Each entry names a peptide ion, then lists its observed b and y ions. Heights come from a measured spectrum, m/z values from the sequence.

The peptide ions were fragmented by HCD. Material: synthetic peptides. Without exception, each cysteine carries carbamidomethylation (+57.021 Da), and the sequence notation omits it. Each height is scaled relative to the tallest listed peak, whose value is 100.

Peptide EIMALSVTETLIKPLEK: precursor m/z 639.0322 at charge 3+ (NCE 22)
147.113|1.0 (y1)
243.134|16.0 (b2)
374.174|3.0 (b3)
445.212|3.0 (b4)
486.292|2.0 (y4)
535.826|1.0 (y9^2)
586.350|11.0 (y10^2)
614.387|2.0 (y5)
635.884|17.0 (y11^2)
679.401|100.0 (y12^2)
727.471|2.0 (y6)
735.943|76.0 (y13^2)
771.461|57.0 (y14^2)
836.981|68.0 (y15^2)

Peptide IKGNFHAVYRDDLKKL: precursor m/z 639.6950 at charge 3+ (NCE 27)
242.186|18.9 (b2)
260.197|32.4 (y2)
388.292|5.4 (y3)
501.376|8.1 (y4)
610.854|2.7 (y10^2)
679.383|8.1 (y11^2)
708.855|21.6 (b12^2)
752.917|5.4 (y12^2)
765.397|5.4 (b13^2)
809.939|2.7 (y13^2)
829.444|37.8 (b14^2)
838.449|100.0 (y14^2)
902.497|16.2 (y15^2)
1416.702|2.7 (b12)

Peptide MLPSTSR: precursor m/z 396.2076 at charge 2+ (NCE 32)
175.119|9.0 (y1)
245.132|6.0 (b2)
262.151|2.0 (y2)
274.145|41.0 (y5^2)
363.199|11.0 (y3)
450.231|47.0 (y4)
530.264|6.0 (b5)
547.283|100.0 (y5)
660.367|3.0 (y6)

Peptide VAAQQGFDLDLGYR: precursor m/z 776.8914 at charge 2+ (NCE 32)
171.113|76.0 (b2)
175.119|17.0 (y1)
242.150|26.0 (b3)
338.182|7.0 (y2)
370.208|18.0 (b4)
395.204|34.0 (y3)
498.267|7.0 (b5)
508.288|80.0 (y4)
555.289|2.0 (b6)
592.291|2.0 (y10^2)
623.315|29.0 (y5)
656.320|1.0 (y11^2)
736.399|42.0 (y6)
851.426|37.0 (y7)
998.494|20.0 (y8)
1055.516|100.0 (y9)
1183.574|38.0 (y10)
1311.633|6.0 (y11)
1382.670|8.0 (y12)
1453.707|2.0 (y13)

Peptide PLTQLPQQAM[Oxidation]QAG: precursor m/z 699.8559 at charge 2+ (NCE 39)
147.076|9.7 (y2)
211.144|78.5 (b2)
275.135|10.8 (y3)
312.192|57.0 (b3)
422.170|7.5 (y4)
440.250|98.9 (b4)
553.334|100.0 (b5)
650.387|6.5 (b6)
778.446|19.4 (b7)
846.377|6.5 (y8)
906.504|7.5 (b8)
977.541|7.5 (b9)